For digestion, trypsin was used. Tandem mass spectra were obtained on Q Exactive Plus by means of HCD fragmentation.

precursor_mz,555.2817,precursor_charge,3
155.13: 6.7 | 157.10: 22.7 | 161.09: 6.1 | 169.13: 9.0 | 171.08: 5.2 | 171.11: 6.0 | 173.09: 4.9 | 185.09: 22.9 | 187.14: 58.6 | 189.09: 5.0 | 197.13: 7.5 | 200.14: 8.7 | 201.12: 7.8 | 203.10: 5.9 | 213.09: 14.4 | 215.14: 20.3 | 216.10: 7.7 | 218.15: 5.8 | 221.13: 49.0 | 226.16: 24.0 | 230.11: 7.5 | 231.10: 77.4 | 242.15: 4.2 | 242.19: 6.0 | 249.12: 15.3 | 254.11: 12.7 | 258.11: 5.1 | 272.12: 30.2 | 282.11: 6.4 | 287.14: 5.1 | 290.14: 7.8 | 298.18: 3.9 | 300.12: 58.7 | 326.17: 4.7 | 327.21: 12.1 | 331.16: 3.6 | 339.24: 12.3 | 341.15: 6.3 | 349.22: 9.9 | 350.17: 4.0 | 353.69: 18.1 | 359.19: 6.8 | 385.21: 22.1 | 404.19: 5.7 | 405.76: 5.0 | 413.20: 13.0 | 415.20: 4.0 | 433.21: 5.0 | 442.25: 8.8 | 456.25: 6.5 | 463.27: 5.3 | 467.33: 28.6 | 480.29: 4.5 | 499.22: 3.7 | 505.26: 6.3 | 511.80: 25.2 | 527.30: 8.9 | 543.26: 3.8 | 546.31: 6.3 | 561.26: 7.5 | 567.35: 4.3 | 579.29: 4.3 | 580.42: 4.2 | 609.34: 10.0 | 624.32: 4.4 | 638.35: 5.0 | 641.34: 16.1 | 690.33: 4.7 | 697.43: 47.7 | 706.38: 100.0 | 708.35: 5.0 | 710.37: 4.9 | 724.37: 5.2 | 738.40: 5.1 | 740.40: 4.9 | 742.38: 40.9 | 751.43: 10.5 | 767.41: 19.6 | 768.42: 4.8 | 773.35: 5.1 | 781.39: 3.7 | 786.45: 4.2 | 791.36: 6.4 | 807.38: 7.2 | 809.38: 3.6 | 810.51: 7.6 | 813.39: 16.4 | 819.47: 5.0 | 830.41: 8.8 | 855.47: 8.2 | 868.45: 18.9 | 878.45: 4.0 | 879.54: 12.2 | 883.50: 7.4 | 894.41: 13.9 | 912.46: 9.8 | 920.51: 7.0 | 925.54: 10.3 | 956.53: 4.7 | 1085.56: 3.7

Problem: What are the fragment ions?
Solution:
155.13,y1 +K[Label:13C(6)15N(2)]
327.21,y3 +TA
456.25,y4 +E
527.30,y5 +A
641.34,y6 +N
742.38,y7 +T
855.47,y8 +I
956.53,y9 +T
1085.56,y10 +E
708.35,y13²⁺ +TTQ
249.12,b2 +TF
350.17,b3 +T
579.29,b5 +TQ
809.38,b7 +ET
624.32,y6-NH3
724.37,y7-H2O
433.21,b4-H2O
561.26,b5-H2O
791.36,b7-H2O
221.13,a2

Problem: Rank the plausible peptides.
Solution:
* TFTTQETITNAETAK[Label:13C(6)15N(2)], probability 99%

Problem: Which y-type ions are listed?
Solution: y1, y3, y4, y5, y6, y7, y8, y9, y10 and y13.

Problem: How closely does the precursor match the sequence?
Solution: Calculation gives m/z 555.2803, hence an error of +2.4 ppm.

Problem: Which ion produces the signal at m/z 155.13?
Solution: The ion at m/z 155.13 is y1, corresponding to the last residue (K), charge 1+.

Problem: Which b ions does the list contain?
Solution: b2, b3, b5 and b7.